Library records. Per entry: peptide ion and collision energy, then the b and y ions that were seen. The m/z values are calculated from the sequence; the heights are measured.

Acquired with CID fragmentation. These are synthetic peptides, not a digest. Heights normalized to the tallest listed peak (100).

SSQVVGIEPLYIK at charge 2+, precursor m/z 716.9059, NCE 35
260.197 4 y2
303.130 5 b3
402.198 18 b4
423.260 4 y3
438.265 1 y7²⁺
501.267 30 b5
516.310 1 y9²⁺
536.344 1 y4
558.288 6 b6
565.845 1 y10²⁺
629.874 7 y11²⁺
633.397 26 y5
671.372 28 b7
673.390 1 y12²⁺
762.440 45 y6
800.415 16 b8
875.524 18 y7
897.468 1 b9
932.545 100 y8
1010.552 5 b10
1031.614 39 y9
1130.682 7 y10
1173.615 13 b11
1258.741 1 y11
1286.699 8 b12
1345.773 1 y12

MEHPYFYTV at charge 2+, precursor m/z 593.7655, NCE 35
219.134 19 y2
261.090 2 b2
382.197 8 y3
398.149 7 b3
403.171 1 b6²⁺
484.702 7 b7²⁺
495.202 1 b4
528.245 1 y8²⁺
529.266 4 y4
535.226 100 b8²⁺
658.265 6 b5
692.329 1 y5
789.382 6 y6
805.334 20 b6
926.441 1 y7
968.397 49 b7
1055.483 1 y8
1069.445 27 b8

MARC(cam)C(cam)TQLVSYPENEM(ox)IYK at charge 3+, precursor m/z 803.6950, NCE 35
260.112 1 b4²⁺
310.176 3 y2
340.127 1 b5²⁺
350.173 1 y5²⁺
359.186 1 b3
390.651 1 b6²⁺
407.194 1 y6²⁺
423.260 1 y3
454.680 2 b7²⁺
511.222 12 b8²⁺
519.217 2 b4
520.242 22 y8²⁺
560.757 23 b9²⁺
570.296 9 y4
601.774 13 y9²⁺
604.273 15 b10²⁺
645.290 8 y10²⁺
679.247 2 b5
685.804 32 b11²⁺
694.824 4 y11²⁺
699.338 2 y5
734.331 3 b12²⁺
780.295 5 b6
798.852 1 b13²⁺
813.381 3 y6
815.395 1 y13²⁺
855.873 2 b14²⁺
865.919 2 y14²⁺
908.354 3 b7
920.395 2 b15²⁺
942.424 4 y7
993.912 1 b16²⁺
1021.438 5 b8
1025.950 1 y16²⁺
1039.476 100 y8
1104.000 1 y17²⁺
1120.506 9 b9
1131.986 4 b18²⁺
1139.519 1 y18²⁺
1202.540 11 y9
1207.538 5 b10
1289.572 22 y10
1370.601 9 b11
1388.640 4 y11
1501.724 1 y12

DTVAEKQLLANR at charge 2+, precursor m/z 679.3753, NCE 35
217.082 3 b2
289.162 8 y2
316.150 12 b3
322.666 1 b6²⁺
360.199 31 y3
387.187 12 b4
421.764 9 y7²⁺
443.237 1 b8²⁺
473.283 41 y4
486.285 6 y8²⁺
516.230 14 b5
521.804 43 y9²⁺
535.298 1 b10²⁺
571.338 41 y10²⁺
586.367 50 y5
592.320 1 b11²⁺
621.862 93 y11²⁺
644.325 3 b6
714.426 100 y6
772.384 15 b7
842.521 75 y7
885.468 11 b8
971.563 49 y8
998.552 12 b9
1042.600 46 y9
1069.589 5 b10
1141.669 4 y10
1183.632 2 b11
1242.716 1 y11

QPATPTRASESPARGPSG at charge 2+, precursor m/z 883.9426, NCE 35
297.156 2 b3
317.146 1 y4
398.203 1 b4
429.209 4 y9²⁺
473.247 6 y5
508.244 29 y11²⁺
544.284 1 y6
563.778 2 b11²⁺
586.294 5 y12²⁺
596.304 6 b6
612.304 4 b12²⁺
641.337 20 y7
685.345 6 y14²⁺
728.369 100 y8
735.868 17 y15²⁺
752.405 7 b7
754.384 7 b15²⁺
771.387 21 y16²⁺
910.474 4 b9
944.443 8 y10
1015.480 11 y11
1039.517 46 b10
1126.549 5 b11
1171.581 5 y12
1294.639 2 b13
1369.682 3 y14

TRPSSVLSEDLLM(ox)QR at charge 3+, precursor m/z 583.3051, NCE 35
175.119 3 y1
178.108 1 b3²⁺
258.156 3 b2
282.152 1 y4²⁺
303.178 35 y2
314.674 2 b6²⁺
338.694 2 y5²⁺
355.209 1 b3
371.216 13 b7²⁺
396.208 4 y6²⁺
414.732 13 b8²⁺
442.241 1 b4
450.213 67 y3
460.729 5 y7²⁺
479.254 19 b9²⁺
504.245 14 y8²⁺
529.273 4 b5
536.767 34 b10²⁺
560.787 8 y9²⁺
563.297 49 y4
593.309 26 b11²⁺
610.321 1 y10²⁺
628.341 11 b6
649.851 100 b12²⁺
676.381 10 y5
723.369 56 b13²⁺
741.425 12 b7
745.880 3 y13²⁺
787.398 30 b14²⁺
791.408 21 y6
823.930 1 y14²⁺
828.457 5 b8
920.451 4 y7
957.500 3 b9
1007.483 6 y8
1072.527 5 b10
1120.567 1 y9
1185.611 3 b11

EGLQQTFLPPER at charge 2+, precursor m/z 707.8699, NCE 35
300.155 1 b3
304.162 1 y2
401.214 2 y3
428.214 1 b4
430.237 1 y7²⁺
494.267 1 y8²⁺
498.267 100 y4
556.273 2 b5
558.296 2 y9²⁺
611.351 11 y5
614.838 1 y10²⁺
643.349 1 y11²⁺
657.320 1 b6
758.420 5 y6
804.389 4 b7
859.467 6 y7
917.473 36 b8
987.526 4 y8
1014.525 1 b9
1111.578 1 b10
1115.584 1 y9
1228.668 1 y10
1240.621 1 b11
1285.690 1 y11

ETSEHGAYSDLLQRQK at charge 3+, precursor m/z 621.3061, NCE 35
216.140 1 y3²⁺
231.098 1 b2
275.171 1 y2
280.169 2 y4²⁺
292.619 1 b5²⁺
318.130 1 b3
321.130 1 b6²⁺
336.711 7 y5²⁺
393.253 87 y6²⁺
431.272 8 y3
438.180 1 b8²⁺
447.172 1 b4
450.767 4 y7²⁺
481.696 2 b9²⁺
494.283 5 y8²⁺
539.210 5 b10²⁺
559.331 24 y4
575.814 9 y9²⁺
584.231 7 b5
595.752 4 b11²⁺
611.333 13 y10²⁺
639.844 97 y11²⁺
652.294 2 b12²⁺
672.415 13 y5
708.373 77 y12²⁺
712.290 1 b7
716.323 2 b13²⁺
772.894 10 y13²⁺
785.499 9 y6
794.374 7 b14²⁺
816.410 100 y14²⁺
858.403 23 b15²⁺
866.934 12 y15²⁺
875.353 1 b8
900.526 2 y7
962.385 1 b9
987.558 1 y8
1077.412 11 b10
1150.621 1 y9
1190.496 2 b11
1221.659 1 y10
1278.680 1 y11